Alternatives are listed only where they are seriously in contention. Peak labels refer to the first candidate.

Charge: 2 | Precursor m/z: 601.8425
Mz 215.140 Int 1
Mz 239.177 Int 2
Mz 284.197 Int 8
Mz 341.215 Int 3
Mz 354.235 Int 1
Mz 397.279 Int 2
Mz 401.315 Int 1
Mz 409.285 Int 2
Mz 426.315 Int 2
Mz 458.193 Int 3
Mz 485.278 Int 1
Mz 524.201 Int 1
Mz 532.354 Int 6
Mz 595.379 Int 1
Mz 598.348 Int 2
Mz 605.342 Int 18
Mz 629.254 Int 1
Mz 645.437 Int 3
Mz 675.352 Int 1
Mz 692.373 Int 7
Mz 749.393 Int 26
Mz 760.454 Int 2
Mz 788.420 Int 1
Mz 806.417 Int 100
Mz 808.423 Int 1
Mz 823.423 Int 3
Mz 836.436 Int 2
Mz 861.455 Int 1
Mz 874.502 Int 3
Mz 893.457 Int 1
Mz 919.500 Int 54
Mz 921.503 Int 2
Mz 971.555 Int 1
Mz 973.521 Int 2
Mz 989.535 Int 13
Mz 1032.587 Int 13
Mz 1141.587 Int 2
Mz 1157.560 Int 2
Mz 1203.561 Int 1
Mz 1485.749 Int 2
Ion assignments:
m/z 605.342: y5
m/z 692.373: y6
m/z 749.393: y7
m/z 806.417: y8
m/z 919.500: y9
m/z 1032.587: y10
m/z 284.197: b3
m/z 397.279: b4
m/z 598.348: b7
m/z 675.352: y6-NH3
Candidate: AVILGGSPFSVR (highly likely, 90%)
Mods: none | Calculated monoisotopic mass: 1201.6819 Da | Protein: GMP synthase [glutamine-hydrolyzing] (guaA, A5FHB4) | Taxon: Flavobacterium johnsoniae | Observed mass: 1201.670 Da | Order taken from the database: A1-V2, P8-R12

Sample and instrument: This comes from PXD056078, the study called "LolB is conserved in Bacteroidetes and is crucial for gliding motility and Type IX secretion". Taxon: Flavobacterium johnsoniae. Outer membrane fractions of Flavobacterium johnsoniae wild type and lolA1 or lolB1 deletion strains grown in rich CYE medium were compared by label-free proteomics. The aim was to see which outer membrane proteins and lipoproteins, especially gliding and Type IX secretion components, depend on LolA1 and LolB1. The digest was prepared with trypsin. The instrument was timsTOF Pro.